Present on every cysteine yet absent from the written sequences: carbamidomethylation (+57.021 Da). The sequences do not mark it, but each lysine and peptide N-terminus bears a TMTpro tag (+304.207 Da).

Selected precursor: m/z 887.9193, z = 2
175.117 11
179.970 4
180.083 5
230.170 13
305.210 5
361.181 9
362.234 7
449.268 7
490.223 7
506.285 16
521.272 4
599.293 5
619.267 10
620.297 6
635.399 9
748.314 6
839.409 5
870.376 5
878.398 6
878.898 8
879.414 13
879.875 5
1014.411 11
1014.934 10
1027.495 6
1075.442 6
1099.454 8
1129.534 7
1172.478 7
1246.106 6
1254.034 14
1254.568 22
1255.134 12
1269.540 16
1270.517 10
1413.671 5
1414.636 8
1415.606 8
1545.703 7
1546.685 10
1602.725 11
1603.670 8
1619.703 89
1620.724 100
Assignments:
* 175.117 = y1
* 305.210 = whole tag
* 361.181 = y3
* 362.234 = b1
* 449.268 = b2
* 490.223 = y4
* 506.285 = b3
* 619.267 = y5
* 748.314 = y6
* 878.898 = p-H2O++
* 879.414 = p-NH3++
* 1075.442 = y9
* 1172.478 = y10
* 1269.540 = y11
* 1414.636 = b11
Candidates:
#1 GSGPPPTEEEEGER [firm]
Modifications: only the fixed ones
Precursor mass error: -5.7 ppm
Explained intensity: 25%
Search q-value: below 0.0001
Protein match: Zinc finger CCCH domain-containing protein 4 (ZC3H4, Q9UPT8)
Precursor neutral mass: 1773.824 Da

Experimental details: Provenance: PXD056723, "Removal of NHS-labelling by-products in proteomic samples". Organisms in this study: Homo sapiens and Bos taurus. The study develops a post-labelling treatment to reverse over-labelling of serine, threonine and tyrosine residues by NHS-ester isobaric (TMT) reagents, aiming to improve identification and quantitation. A BSA/casein digest was treated with methanol, ammonium hydroxide, hydroxylamine or methylamine, and TMTpro-labelled Expi293 human cell peptides were quenched with Tris, hydroxylamine or methylamine, then pooled and phospho-enriched to test compatibility with phosphopeptides. Sample conditions: strain: Expi293; material: cell line tryptic peptides; treatment: Tris quench. The peptides result from digestion with trypsin. Tandem mass spectra were obtained on Orbitrap Ascend by means of HCD fragmentation.